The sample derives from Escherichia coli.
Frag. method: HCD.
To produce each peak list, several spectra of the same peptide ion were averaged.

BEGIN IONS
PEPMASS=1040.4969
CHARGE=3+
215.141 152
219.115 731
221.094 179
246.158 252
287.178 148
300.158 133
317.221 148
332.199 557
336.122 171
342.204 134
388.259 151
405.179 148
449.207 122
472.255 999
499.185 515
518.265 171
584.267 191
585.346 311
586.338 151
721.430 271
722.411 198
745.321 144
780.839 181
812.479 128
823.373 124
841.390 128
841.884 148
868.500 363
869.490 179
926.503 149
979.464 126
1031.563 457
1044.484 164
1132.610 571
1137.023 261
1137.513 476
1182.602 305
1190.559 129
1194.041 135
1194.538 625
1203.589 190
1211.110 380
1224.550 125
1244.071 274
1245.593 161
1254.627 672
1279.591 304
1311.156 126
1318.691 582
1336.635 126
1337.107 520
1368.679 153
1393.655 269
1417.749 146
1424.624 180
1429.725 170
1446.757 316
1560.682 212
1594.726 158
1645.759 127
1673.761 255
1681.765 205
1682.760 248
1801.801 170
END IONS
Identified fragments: y3 +AVK = 317.221; y4 +A = 388.259; y7 +GYL = 721.430; y8 +F = 868.500; y9 +Y = 1031.563; y10 +T = 1132.610; y11 +W = 1318.691; y12 +Q = 1446.757; y21 2+ = 1182.602; y22 2+ +G = 1211.110; y23 2+ +S = 1254.627; y24 2+ +I = 1311.156; y25 2+ +D = 1368.679; b2 +YG = 221.094; b4 +YD = 499.185; b15 = 1560.682; b16 +I = 1673.761; b17 +Q = 1801.801; y12-NH3 = 1429.725; a16 = 1645.759; int(GYD) = 336.122; int(GYDI) = 449.207; y8 isotope = 869.490
Top hit: YGYDISGPATNAQEAIQWTYFGYLAAVK and a sodium ion in place of a proton (+21.982 Da), position not fixed by the fragments
Conf.: 0.99